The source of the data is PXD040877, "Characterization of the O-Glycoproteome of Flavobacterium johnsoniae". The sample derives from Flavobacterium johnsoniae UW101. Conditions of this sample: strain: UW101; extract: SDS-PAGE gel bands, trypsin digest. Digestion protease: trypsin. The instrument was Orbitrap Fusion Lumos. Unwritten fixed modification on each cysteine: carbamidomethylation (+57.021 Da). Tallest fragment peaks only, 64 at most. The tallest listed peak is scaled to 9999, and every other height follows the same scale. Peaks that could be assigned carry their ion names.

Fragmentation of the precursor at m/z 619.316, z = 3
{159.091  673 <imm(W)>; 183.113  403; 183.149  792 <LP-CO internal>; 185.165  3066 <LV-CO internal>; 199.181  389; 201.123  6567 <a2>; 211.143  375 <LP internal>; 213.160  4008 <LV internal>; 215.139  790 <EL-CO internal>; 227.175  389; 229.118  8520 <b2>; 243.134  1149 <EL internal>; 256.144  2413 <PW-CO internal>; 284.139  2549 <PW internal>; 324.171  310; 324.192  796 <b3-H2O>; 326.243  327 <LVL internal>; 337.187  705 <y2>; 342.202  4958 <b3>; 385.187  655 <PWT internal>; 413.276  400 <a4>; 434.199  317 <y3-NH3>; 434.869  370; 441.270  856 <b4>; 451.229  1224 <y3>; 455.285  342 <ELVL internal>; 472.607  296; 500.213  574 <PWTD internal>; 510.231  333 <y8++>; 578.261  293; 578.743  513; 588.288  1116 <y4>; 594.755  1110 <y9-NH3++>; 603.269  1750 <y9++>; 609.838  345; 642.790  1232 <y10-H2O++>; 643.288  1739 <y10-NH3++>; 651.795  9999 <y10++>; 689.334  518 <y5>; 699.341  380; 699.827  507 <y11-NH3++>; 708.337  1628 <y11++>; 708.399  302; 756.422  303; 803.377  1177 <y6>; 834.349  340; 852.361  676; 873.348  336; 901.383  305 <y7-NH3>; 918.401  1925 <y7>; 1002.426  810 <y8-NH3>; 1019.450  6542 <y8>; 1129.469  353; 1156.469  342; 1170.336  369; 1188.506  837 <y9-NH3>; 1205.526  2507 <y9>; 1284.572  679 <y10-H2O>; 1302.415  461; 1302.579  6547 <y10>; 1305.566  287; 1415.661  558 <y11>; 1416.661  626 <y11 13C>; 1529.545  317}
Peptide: VELVLPWTDNTHNW[Trp->Kynurenin]K [0.45]; alternatively VEIVLPWTDNTHNW[Trp->Kynurenin]K [0.45]
Neutral mass: 1854.926 Da